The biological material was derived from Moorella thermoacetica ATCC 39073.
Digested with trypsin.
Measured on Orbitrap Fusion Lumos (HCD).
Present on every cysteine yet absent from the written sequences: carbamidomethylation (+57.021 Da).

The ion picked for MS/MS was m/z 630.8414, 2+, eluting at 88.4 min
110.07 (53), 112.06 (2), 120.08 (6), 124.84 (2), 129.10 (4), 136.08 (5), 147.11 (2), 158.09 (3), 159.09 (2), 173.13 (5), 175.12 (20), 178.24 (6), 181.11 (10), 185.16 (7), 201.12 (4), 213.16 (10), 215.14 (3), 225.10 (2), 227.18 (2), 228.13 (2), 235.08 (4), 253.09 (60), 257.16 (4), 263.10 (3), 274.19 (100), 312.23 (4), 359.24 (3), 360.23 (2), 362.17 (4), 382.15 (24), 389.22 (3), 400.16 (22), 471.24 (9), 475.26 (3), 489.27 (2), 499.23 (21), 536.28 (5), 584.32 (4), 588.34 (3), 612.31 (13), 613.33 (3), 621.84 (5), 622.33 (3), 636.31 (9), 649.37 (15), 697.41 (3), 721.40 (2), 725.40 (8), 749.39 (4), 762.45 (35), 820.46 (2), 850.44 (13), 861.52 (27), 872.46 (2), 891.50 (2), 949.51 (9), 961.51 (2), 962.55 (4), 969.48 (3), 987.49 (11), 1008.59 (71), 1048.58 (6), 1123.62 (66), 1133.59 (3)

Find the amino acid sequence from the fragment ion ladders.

Given a precursor m/z of 630.8414 and a charge of 2+, the neutral mass equals 1259.668 Da.

Start at 19.018 (water plus a proton) and follow the y series from the C-terminus:
y1 175.12: +156.10 = R
y2 274.19: +99.07 = V
y3 389.22: +115.03 = D
y4 536.28: +147.06 = F
y5 649.37: +113.09 = L/I
y6 762.45: +113.08 = L/I
y7 861.52: +99.07 = V
y8 1008.59: +147.07 = F
y9 1123.62: +115.03 = D
What remains between the final y ion and the whole peptide (MH+)? 137.06 = H

b series, N-terminal residue first, counted from a proton (1.007):
b2 253.09: +252.08 = a gap consistent with D + H
b3 400.16: +147.07 = F
b4 499.23: +99.07 = V
b5 612.31: +113.08 = L/I
b6 725.40: +113.09 = L/I
b7 872.46: +147.06 = F
b8 987.49: +115.03 = D
The whole peptide (MH+ - H2O) lies 255.17 above the last b ion, matching a gap consistent with R + V

The peptide HDFVLLFDVR is the match, with a theoretical mass of 1259.666 Da. The mass differences alone cannot distinguish L from I.

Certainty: 0.99
Ions assigned: y2 = 274.19 | y8 = 1008.59 | y9 = 1123.62 | b2 = 253.09 | H immonium = 110.07 | y6 = 762.45 | y7 = 861.52 | b3-H2O = 382.15 | b3 = 400.16 | b4 = 499.23 | y1 = 175.12 | y5 = 649.37 | b5 = 612.31 | b8 = 987.49 | internal VL = 213.16 | a4 = 471.24 | b6 = 725.40 | internal VL-CO = 185.16 | F immonium = 120.08 | y4 = 536.28 | precursor-H2O++ = 621.84 | y2-NH3 = 257.16 | b2-H2O = 235.08 | a5 = 584.32 | internal DFV = 362.17 | internal DFVL = 475.26 | b8-H2O = 969.48 | internal DF = 263.10 | y1-NH3 = 158.09 | y3 = 389.22 | a6 = 697.41 | precursor-NH3++ = 622.33 | internal FVL = 360.23 | a2 = 225.10 | b7 = 872.46 | internal LL = 227.18 | internal LLFD = 489.27